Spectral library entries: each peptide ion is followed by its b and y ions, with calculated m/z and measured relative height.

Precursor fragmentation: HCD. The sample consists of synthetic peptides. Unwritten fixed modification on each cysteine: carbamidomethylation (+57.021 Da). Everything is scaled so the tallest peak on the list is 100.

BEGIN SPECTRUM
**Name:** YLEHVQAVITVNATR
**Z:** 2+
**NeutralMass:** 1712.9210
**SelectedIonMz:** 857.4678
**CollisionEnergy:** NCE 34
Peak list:
1. 175.119 16 "y1"
2. 277.155 6 "b2"
3. 461.247 5 "y4"
4. 543.256 27 "b4"
5. 560.315 6 "y5"
6. 642.325 22 "b5"
7. 654.873 16 "y12^2"
8. 661.363 15 "y6"
9. 770.383 9 "b6"
10. 774.447 20 "y7"
11. 873.515 32 "y8"
12. 940.489 7 "b8"
13. 944.552 39 "y9"
14. 1072.611 100 "y10"
15. 1171.679 55 "y11"
16. 1308.738 7 "y12"
17. 1438.769 5 "b13"
END SPECTRUM

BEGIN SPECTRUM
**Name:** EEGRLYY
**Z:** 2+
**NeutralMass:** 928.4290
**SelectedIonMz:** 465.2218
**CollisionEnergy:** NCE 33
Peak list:
1. 182.081 100 "y1"
2. 259.092 5 "b2"
3. 293.153 6 "b5^2"
4. 345.145 15 "y2"
5. 472.215 11 "b4"
6. 585.299 8 "b5"
7. 614.330 2 "y4"
8. 671.351 71 "y5"
9. 748.362 13 "b6"
10. 800.394 19 "y6"
END SPECTRUM

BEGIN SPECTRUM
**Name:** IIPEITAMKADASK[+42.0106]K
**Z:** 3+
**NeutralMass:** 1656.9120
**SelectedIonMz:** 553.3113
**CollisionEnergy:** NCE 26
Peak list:
1. 147.113 1 "y1"
2. 227.175 8 "b2"
3. 475.287 2 "y4"
4. 546.790 4 "y10^2"
5. 590.314 1 "y5"
6. 603.332 10 "y11^2"
7. 661.352 3 "y6"
8. 667.853 5 "y12^2"
9. 716.379 100 "y13^2"
10. 772.921 1 "y14^2"
11. 789.446 2 "y7"
12. 920.487 2 "y8"
13. 991.524 1 "y9"
14. 1092.572 2 "y10"
END SPECTRUM

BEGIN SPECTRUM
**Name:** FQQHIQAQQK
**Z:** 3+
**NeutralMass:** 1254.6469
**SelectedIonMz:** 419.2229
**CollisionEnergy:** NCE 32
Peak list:
1. 147.113 69 "y1"
2. 271.130 4 "b4^2"
3. 275.171 47 "y2"
4. 276.134 43 "b2"
5. 327.672 3 "b5^2"
6. 391.701 7 "b6^2"
7. 403.230 19 "y3"
8. 404.193 12 "b3"
9. 426.738 84 "y7^2"
10. 474.267 100 "y4"
11. 490.767 7 "y8^2"
12. 491.249 18 "b8^2"
13. 541.252 24 "b4"
14. 554.797 12 "y9^2"
15. 555.278 6 "b9^2"
16. 602.326 96 "y5"
17. 654.336 9 "b5"
18. 715.410 79 "y6"
19. 782.394 6 "b6"
20. 852.469 34 "y7"
END SPECTRUM

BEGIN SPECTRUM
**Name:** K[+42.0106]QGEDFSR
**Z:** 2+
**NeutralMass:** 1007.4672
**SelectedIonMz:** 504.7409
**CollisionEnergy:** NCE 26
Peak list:
1. 175.119 1 "y1"
2. 262.151 3 "y2"
3. 299.171 31 "b2"
4. 356.193 3 "b3"
5. 409.219 9 "y3"
6. 524.246 7 "y4"
7. 600.262 1 "b5"
8. 653.289 4 "y5"
9. 710.310 100 "y6"
10. 838.369 19 "y7"
END SPECTRUM

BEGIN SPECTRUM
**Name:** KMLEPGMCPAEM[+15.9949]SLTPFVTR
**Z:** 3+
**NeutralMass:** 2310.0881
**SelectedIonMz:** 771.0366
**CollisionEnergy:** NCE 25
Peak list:
1. 175.119 3 "y1"
2. 276.167 6 "y2"
3. 310.182 14 "y5^2"
4. 360.706 10 "y6^2"
5. 373.227 7 "b3"
6. 474.211 7 "b8^2"
7. 502.269 54 "b4"
8. 522.737 4 "b9^2"
9. 534.281 11 "y9^2"
10. 558.256 9 "b10^2"
11. 598.803 5 "y10^2"
12. 619.356 100 "y5"
13. 622.777 16 "b11^2"
14. 682.848 39 "y12^2"
15. 696.295 19 "b12^2"
16. 720.404 81 "y6"
17. 739.811 20 "b13^2"
18. 762.863 18 "y13^2"
19. 787.384 19 "b7"
20. 796.353 9 "b14^2"
21. 833.488 32 "y7"
22. 846.877 20 "b15^2"
23. 905.420 51 "y16^2"
24. 920.520 47 "y8"
25. 947.415 40 "b8"
26. 969.942 4 "y17^2"
27. 1067.555 27 "y9"
28. 1115.505 14 "b10"
29. 1196.598 8 "y10"
30. 1244.547 13 "b11"
31. 1364.688 8 "y12"
32. 1391.583 3 "b12"
33. 1478.615 3 "b13"
34. 1692.746 4 "b15"
END SPECTRUM

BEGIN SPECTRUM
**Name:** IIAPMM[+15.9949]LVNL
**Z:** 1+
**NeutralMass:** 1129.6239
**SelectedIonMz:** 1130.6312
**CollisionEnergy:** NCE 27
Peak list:
1. 298.213 1 "b3"
2. 673.341 33 "b6"
3. 786.425 35 "b7"
4. 833.426 100 "y7"
5. 885.494 42 "b8"
6. 904.463 28 "y8"
7. 999.537 15 "b9"
END SPECTRUM

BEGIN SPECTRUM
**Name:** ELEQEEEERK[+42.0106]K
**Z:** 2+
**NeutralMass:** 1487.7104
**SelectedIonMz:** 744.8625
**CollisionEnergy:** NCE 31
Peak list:
1. 147.113 8 "y1"
2. 243.134 40 "b2"
3. 317.218 15 "y2"
4. 372.177 17 "b3"
5. 430.727 3 "y6^2"
6. 473.319 32 "y3"
7. 495.249 9 "y7^2"
8. 500.235 7 "b4"
9. 559.278 40 "y8^2"
10. 602.362 32 "y4"
11. 623.799 89 "y9^2"
12. 629.278 6 "b5"
13. 680.341 37 "y10^2"
14. 731.405 44 "y5"
15. 860.447 75 "y6"
16. 989.490 100 "y7"
17. 1117.548 62 "y8"
18. 1172.507 3 "b9"
19. 1246.591 56 "y9"
20. 1342.612 12 "b10"
END SPECTRUM

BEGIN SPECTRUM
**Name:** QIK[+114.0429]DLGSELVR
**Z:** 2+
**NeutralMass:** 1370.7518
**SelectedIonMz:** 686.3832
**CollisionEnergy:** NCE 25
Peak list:
1. 175.119 28 "y1"
2. 242.150 22 "b2"
3. 274.187 9 "y2"
4. 387.271 9 "y3"
5. 484.288 21 "b3"
6. 516.314 12 "y4"
7. 565.812 71 "y9^2"
8. 603.346 12 "y5"
9. 622.354 12 "y10^2"
10. 660.367 100 "y6"
11. 773.452 54 "y7"
12. 888.479 88 "y8"
13. 1130.616 64 "y9"
END SPECTRUM

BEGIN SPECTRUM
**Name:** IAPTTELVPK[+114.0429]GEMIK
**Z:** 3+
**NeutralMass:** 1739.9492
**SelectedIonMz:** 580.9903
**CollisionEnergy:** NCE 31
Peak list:
1. 147.113 11 "y1"
2. 185.128 22 "b2"
3. 260.197 4 "y2"
4. 391.237 2 "y3"
5. 458.750 100 "y7^2"
6. 508.284 7 "y8^2"
7. 520.280 3 "y4"
8. 577.301 14 "y5"
9. 613.319 11 "b6"
10. 679.871 2 "y11^2"
11. 726.403 7 "b7"
12. 730.395 2 "y12^2"
13. 778.921 19 "y13^2"
14. 814.440 6 "y14^2"
15. 819.439 9 "y6"
16. 916.492 98 "y7"
17. 1015.560 14 "y8"
18. 1128.645 6 "y9"
19. 1257.687 3 "y10"
20. 1358.735 3 "y11"
END SPECTRUM

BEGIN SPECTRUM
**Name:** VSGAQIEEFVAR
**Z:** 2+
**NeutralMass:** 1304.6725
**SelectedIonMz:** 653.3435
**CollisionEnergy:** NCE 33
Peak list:
1. 175.119 12 "y1"
2. 187.108 16 "b2"
3. 244.129 17 "b3"
4. 246.156 14 "y2"
5. 315.166 13 "b4"
6. 345.224 11 "y3"
7. 443.225 10 "b5"
8. 492.293 26 "y4"
9. 496.264 2 "y8^2"
10. 556.309 3 "b6"
11. 603.809 1 "y11^2"
12. 621.336 34 "y5"
13. 750.378 100 "y6"
14. 863.462 85 "y7"
15. 991.521 39 "y8"
16. 1062.558 9 "y9"
17. 1119.579 34 "y10"
18. 1206.611 20 "y11"
END SPECTRUM